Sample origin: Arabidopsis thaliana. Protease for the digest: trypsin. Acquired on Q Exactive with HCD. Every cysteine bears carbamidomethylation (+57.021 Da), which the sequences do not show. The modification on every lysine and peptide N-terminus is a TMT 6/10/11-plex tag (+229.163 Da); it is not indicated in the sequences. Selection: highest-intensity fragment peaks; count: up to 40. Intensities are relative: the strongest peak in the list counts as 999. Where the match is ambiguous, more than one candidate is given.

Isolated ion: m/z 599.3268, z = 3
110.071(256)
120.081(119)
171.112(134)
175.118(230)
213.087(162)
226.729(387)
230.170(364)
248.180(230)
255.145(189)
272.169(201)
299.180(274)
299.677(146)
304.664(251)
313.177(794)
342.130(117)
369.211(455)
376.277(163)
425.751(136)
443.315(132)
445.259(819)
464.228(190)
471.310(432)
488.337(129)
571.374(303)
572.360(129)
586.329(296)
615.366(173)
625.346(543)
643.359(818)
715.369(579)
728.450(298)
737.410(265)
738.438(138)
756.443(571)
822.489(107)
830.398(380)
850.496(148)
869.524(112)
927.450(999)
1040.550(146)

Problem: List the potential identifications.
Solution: TNPTILPDESINPR (prob. 0.99)

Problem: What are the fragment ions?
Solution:
927.450  y8
445.259  b2
643.359  b4
715.369  y6
756.443  b5
625.346  b4-H2O
830.398  y7
230.170  intact tag
728.450  a5
586.329  y5
175.118  y1
272.169  y2
464.228  y8++
255.145  y2-NH3
615.366  a4
213.087  internal-PD
738.438  b5-H2O
342.130  internal-PDE
869.524  b6

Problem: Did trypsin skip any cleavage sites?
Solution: No site was missed.

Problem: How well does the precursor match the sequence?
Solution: With a calculated m/z of 599.3299, the error comes to -5.2 ppm.

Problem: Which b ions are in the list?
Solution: b2, b4, b5 and b6.